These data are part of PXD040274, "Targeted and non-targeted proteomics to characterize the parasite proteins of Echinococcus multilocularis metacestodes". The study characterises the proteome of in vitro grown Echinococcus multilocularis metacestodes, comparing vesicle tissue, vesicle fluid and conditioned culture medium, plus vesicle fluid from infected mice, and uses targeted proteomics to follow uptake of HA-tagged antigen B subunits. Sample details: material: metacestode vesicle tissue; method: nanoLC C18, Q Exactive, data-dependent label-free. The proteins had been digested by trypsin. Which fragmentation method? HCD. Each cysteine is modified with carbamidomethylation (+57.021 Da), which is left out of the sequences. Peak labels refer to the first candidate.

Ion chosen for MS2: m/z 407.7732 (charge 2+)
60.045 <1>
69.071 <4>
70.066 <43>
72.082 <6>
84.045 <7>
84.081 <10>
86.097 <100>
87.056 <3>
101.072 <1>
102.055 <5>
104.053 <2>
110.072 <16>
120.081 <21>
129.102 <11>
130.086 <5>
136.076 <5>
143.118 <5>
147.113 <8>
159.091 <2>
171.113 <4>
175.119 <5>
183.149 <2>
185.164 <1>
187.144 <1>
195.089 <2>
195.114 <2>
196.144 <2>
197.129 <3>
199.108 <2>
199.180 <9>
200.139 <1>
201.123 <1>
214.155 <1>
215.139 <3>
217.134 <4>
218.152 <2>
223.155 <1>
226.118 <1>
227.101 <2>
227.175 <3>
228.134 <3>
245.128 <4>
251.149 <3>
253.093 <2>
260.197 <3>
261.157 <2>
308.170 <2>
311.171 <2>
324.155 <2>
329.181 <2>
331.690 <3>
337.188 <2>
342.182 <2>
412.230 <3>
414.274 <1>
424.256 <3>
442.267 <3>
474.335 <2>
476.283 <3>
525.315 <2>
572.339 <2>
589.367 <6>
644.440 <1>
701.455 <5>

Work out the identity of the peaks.
84.081 immonium K-NH3, 86.097 immonium L/I, 129.102 y1-H2O, 130.086 y1-NH3, 143.118 a2, 147.113 y1, 171.113 b2, 200.139 a3, 228.134 b3, 260.197 y2, 329.181 internal GGIT, 414.274 a5, 424.256 b5-H2O, 442.267 b5, 644.440 y6, 701.455 y7

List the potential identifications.
- IGGITLLK (99%)

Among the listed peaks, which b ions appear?
b2, b3 and b5.

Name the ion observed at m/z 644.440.
At m/z 644.440 the ion is y6, which denotes the last 6 residues (GITLLK), charge 1+.